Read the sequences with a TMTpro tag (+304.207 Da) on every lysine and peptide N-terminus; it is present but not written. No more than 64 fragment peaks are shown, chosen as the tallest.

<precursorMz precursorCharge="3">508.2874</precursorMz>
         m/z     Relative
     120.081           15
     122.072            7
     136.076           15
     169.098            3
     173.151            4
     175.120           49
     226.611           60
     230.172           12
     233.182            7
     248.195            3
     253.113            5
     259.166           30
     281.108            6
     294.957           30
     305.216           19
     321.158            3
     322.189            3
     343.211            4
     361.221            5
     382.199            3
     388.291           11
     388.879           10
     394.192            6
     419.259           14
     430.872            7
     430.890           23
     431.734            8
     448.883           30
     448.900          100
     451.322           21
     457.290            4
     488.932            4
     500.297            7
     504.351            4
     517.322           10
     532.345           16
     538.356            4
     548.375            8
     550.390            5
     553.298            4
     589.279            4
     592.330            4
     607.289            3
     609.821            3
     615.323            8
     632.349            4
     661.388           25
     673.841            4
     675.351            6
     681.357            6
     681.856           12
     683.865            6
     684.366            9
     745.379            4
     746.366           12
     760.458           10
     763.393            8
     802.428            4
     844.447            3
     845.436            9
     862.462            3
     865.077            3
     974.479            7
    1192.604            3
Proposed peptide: NLEVMDSVRR (prob. 99%)
Modifications: only the fixed ones
Elemental formula: C57[13C]7H112N18[15N]2O20S
Monoisotopic mass: 1521.8258 Da
Mass error: +9.6 ppm
Matched intensity: 35%
Bonds covered: 7 of 9
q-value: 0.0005
Protein match: Protein Wnt-4 (Wnt4, P22724)
Matched peaks:
y1	175.120
y4	517.322
y4²⁺	259.166
y5	632.349
y6	763.393
y6²⁺	382.199
y7	862.462
y7²⁺	431.734
b1	419.259
b2	532.345
b3	661.388
b4	760.458
y4-NH3	500.297
y5-NH3	615.323
y6-H2O	745.379
y6-NH3	746.366
y7-H2O	844.447
y7-NH3	845.436
y8-NH3	974.479
a2	504.351
internal SVR	343.211
whole tag	305.216

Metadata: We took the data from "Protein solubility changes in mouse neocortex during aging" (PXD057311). The sample comes from Mus musculus. Sample conditions: run type: fraction series; material: neocortex; fraction: basic pH fraction 64. Enzyme used for proteolysis: trypsin. Fragment spectra were generated by HCD and measured on Orbitrap Exploris 480.